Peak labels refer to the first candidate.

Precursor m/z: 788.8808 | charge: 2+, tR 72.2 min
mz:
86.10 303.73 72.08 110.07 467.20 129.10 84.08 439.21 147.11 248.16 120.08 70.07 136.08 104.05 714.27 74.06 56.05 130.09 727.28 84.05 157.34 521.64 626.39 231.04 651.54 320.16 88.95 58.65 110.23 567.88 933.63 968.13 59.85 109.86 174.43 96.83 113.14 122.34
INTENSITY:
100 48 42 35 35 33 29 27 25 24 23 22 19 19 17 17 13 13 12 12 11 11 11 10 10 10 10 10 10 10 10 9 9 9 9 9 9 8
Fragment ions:
147.11	y1
248.16	y2
467.20	b4
727.28	b6
129.10	y1-H2O
130.09	y1-NH3
84.05	a1
74.06	imm. T
84.08	imm. K-NH3
86.10	imm. L/I
104.05	imm. M
110.07	imm. H
120.08	imm. F
Match: [-17.0265]-QFAHMEAIISSMTK
Match confidence: 0.90
Modifications: cyclisation to pyroglutamate on the N-terminus
Chemical formula: C69H109N17O21S2
Calculated monoisotopic mass: 1575.7425 Da
Mass error: +2.9 ppm
Share of listed intensity explained: 51%
Cleavages seen: 4 of 13
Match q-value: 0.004
Source protein: Signal recognition particle protein (ffh, A0ABN9YNE9)
Taxon: Fructobacillus tropaeoli
Residues the ladder does not order: Q1-H4, M5-E6, A7-M12

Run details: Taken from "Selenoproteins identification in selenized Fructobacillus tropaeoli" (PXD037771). Source organism: Fructobacillus tropaeoli. Experimental condition: strain: CRL 2034; material: cell-free extract; medium: MRSf; time: 24 h growth; extract: size-exclusion chromatography selenium peak fraction, trypsin digest. The digesting enzyme was trypsin. Tandem mass spectra were obtained on Q Exactive HF by means of HCD fragmentation.